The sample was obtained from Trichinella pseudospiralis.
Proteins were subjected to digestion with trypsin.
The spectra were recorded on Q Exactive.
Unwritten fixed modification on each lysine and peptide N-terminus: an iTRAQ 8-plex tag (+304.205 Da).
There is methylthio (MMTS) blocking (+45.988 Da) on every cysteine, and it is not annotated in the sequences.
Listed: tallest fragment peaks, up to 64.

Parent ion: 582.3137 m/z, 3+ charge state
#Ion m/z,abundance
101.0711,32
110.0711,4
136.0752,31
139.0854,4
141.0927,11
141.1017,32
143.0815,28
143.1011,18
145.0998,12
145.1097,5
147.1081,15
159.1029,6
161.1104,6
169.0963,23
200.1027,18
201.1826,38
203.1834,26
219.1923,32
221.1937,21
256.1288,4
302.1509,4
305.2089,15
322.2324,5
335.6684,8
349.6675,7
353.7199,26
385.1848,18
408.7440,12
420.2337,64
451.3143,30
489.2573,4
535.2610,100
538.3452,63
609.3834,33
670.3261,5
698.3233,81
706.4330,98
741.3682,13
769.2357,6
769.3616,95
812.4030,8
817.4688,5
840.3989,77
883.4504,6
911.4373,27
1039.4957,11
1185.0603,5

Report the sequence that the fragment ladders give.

Precursor m/z 582.3137, charge 3+, neutral mass 1743.919 Da.

y series, reading in from the C-terminus, initial value water plus a proton (19.018):
y1 451.3143: +432.2965 = K(+304.21)
y2 538.3452: +87.0309 = S
y3 609.3834: +71.0382 = A
y4 706.4330: +97.0496 = P
From the last y ion to the whole peptide (MH+): 1038.49 = a gap, not read here

b ions: N-terminus first, starting mass one proton (1.007):
b1 420.2337: +419.2264 = perhaps D, after taking off the terminal +304.21
b2 535.2610: +115.0273 = perhaps D
b3 698.3233: +163.0623 = Y
b4 769.3616: +71.0383 = A
b5 840.3989: +71.0373 = A
b6 911.4373: +71.0384 = A
b7 1039.4957: +128.0584 = Q

The steps fix [gap 419.2264][gap 115.0273]YAAAQPASK, where a mass stands for residues that they leave open.

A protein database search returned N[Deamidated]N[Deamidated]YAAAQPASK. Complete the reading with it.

[iTRAQ8plex]-N[Deamidated] accounts for the 419.2264 gap (calc. 419.232).
N[Deamidated] accounts for the 115.0273 gap (calc. 115.027).
The peptide's calculated mass is 1743.925 Da.

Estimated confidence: 99%
Peak annotations: y1 at 451.31, y2 at 538.35, y3 at 609.38, y4 at 706.43, y4^2+ at 353.72, b1 at 420.23, b2 at 535.26, b3 at 698.32, b4 at 769.36, b5 at 840.40, b6 at 911.44, b7 at 1039.50, y5-NH3 at 817.47, y5-H2O^2+ at 408.74, a3 at 670.33, a4 at 741.37, a5 at 812.40, PA-CO internal at 141.10, AA internal at 143.08, PA internal at 169.10, AQ internal at 200.10, PAS internal at 256.13, immonium Q at 101.07, immonium Y at 136.08, tag ion at 305.21